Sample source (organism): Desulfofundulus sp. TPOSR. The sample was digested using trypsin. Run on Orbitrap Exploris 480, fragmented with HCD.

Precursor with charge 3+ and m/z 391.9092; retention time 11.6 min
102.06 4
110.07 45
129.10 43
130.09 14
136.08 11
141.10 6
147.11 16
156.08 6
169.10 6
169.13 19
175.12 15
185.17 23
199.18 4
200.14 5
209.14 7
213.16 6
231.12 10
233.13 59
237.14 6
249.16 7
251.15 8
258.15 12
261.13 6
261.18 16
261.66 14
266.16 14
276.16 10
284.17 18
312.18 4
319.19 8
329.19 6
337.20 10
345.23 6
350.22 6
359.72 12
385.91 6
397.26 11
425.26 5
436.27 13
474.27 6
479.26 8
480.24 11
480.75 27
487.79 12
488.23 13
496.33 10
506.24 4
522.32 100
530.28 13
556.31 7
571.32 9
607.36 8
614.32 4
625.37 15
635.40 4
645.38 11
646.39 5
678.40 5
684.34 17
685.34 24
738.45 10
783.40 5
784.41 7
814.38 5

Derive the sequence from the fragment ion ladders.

Precursor m/z = 391.9092, charge = 3+, neutral mass = 1172.706 Da.

y ions in order from the C-terminus, measured from water plus a proton (19.018):
y1 147.11: +128.09 = K
y2 284.17: +137.06 = H
y3 397.26: +113.09 = L/I
y4 496.33: +99.07 = V
y5 625.37: +129.04 = E
y6 738.45: +113.08 = L/I
Mass difference, last y ion to MH+: 435.26 = a gap, left open

b series, read from the N-terminus, beginning at a proton (1.007):
b2 200.14: +199.13 = a gap (could be A + K, in either order)
b3 337.20: +137.06 = H
b4 436.27: +99.07 = V
b6 678.40: +242.13 = a gap (could be E + L/I, or K + N, in either order)

Putting the steps together: <gap 199.13>HVLEVLHK. This is not a full sequence. L is written for L/I.

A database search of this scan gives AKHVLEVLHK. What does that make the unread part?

AK weighs 199.132, for the gap of 199.13.
Calculated mass 1172.703 Da; observed 1172.706 Da.

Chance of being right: 99%
Marked peaks: 110.07 -> H immonium, 129.10 -> y1-H2O, 284.17 -> y2, 147.11 -> y1, 625.37 -> y5, 266.16 -> y2-H2O, 130.09 -> y1-NH3, 436.27 -> b4, 487.79 -> y8^2, 397.26 -> y3, 496.33 -> y4, 337.20 -> b3, 738.45 -> y6, 319.19 -> b3-H2O, 607.36 -> y5-H2O, 479.26 -> internal HVLE, 385.91 -> precursor-H2O^3, 350.22 -> internal HVL, 200.14 -> b2, 678.40 -> b6, 102.06 -> E immonium